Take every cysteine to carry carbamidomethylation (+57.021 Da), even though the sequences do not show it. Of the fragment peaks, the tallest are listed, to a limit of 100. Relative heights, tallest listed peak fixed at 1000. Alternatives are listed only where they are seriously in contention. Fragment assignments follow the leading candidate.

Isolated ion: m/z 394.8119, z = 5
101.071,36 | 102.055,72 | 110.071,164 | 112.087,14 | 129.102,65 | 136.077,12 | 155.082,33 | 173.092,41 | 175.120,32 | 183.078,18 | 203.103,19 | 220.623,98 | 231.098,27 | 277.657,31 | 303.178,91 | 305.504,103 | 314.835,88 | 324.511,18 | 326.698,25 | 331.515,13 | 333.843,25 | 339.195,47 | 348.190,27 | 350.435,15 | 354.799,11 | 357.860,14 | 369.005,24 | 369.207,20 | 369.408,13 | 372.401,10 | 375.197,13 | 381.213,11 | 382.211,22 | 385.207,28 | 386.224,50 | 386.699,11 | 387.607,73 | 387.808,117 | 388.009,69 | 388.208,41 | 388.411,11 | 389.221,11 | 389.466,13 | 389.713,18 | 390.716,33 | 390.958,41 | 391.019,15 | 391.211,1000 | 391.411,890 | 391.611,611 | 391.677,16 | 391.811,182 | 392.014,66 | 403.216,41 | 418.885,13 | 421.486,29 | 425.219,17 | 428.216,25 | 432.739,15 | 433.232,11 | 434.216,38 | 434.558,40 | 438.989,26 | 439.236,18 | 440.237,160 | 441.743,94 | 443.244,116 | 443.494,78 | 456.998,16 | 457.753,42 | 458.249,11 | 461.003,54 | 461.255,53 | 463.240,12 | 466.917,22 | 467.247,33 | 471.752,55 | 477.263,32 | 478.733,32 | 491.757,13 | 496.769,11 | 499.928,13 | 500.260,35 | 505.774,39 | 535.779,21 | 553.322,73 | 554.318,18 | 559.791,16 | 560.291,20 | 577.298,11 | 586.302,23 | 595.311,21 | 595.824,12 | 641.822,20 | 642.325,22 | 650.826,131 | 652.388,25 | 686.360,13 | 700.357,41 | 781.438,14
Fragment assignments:
175.120 y1 +R
303.178 y2 +Q
440.237 y3 +H
220.623 y3^2+
553.322 y4 +L
652.388 y5 +V
326.698 y5^2+
781.438 y6 +E
441.743 y7^2+ +T
477.263 y8^2+ +A
505.774 y9^2+ +G
434.558 y12^3+ +PGH
466.917 y13^3+ +P
354.799 y16^5+ +SKR
369.005 y17^5+ +A
595.311 b12^2+
382.211 y6-H2O^2+
432.739 y7-H2O^2+
433.232 y7-NH3^2+
496.769 y9-H2O^2+
183.078 b2-H2O
277.657 b5-H2O^2+
375.197 b7-NH3^2+
403.216 b8-H2O^2+
471.752 b9-H2O^2+
500.260 b10-H2O^2+
535.779 b11-H2O^2+
586.302 b12-H2O^2+
650.826 b13-H2O^2+
700.357 b14-H2O^2+
102.055 a1
173.092 a2
391.211 precursor-H2O^5+
391.411 precursor-NH3^5+
155.082 internal-PG
203.103 internal-TE-CO
231.098 internal-TE
101.071 immonium Q
110.071 immonium H
112.087 immonium R-NH3
369.207 y17^5+ iso1
369.408 y17^5+ iso2
391.611 precursor-NH3^5+ iso1
391.811 precursor-NH3^5+ iso2
392.014 precursor-NH3^5+ iso3
467.247 y13^3+ iso1
Match: EASKRPPGHGATEVLHQR (99%)
Modified residues: none
Elemental formula: C83H136N30O26
Intensity explained: 72%
Backbone bonds with an ion: 13 of 17
Measured neutral mass: 1969.023 Da
Termini: one end was not made by the enzyme
Order not fixed by the main ion series: S3-R5, P7-H9

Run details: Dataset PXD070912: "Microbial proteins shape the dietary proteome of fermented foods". Sample details: material: tempeh; extract: SDS lysate, S-Trap tryptic peptides. Protein cleavage by trypsin. Run on Orbitrap Exploris 480, fragmented with HCD.